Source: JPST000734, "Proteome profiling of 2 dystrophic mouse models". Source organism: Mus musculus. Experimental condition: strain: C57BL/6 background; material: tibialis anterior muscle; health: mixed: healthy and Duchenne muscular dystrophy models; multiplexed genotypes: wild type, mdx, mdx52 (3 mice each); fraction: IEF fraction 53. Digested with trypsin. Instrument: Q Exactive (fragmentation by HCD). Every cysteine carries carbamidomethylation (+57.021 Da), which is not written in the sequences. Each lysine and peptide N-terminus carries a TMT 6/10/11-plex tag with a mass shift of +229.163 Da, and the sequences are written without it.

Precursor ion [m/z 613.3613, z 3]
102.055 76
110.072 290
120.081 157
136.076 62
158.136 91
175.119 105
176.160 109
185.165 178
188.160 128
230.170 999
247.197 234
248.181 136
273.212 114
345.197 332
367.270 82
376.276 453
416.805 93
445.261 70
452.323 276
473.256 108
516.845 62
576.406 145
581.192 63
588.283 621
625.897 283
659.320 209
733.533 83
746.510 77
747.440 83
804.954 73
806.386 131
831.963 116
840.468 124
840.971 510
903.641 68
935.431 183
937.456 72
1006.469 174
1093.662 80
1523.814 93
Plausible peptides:
1. DQDAFEAVKK (secure, 99%)
PTMs: only the fixed ones
Elemental formula: C74[13C]12H139N16[15N]3O24
Monoisotopic mass: 1837.0554 Da
Precursor error: +3.6 ppm
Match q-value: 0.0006
Protein match: Structural maintenance of chromosomes protein 2 (Smc2, Q8CG48)
Taxon: Mus musculus
Order not shown by the fragments: none
Marked peaks: whole tag at 230.170, b3 at 588.283, y1 at 376.276, b1 at 345.197, y7^2+ at 625.897, y4^2+ at 452.323, b4 at 659.320, b6 at 935.431, b7 at 1006.469, imm(F) at 120.081, b5 at 806.386, b2 at 473.256, y3^2+ at 416.805, y9^2+ at 747.440, y2 at 733.533, y2^2+ at 367.270, imm(E) at 102.055, a2 at 445.261, y4 at 903.641, y5^2+ at 516.845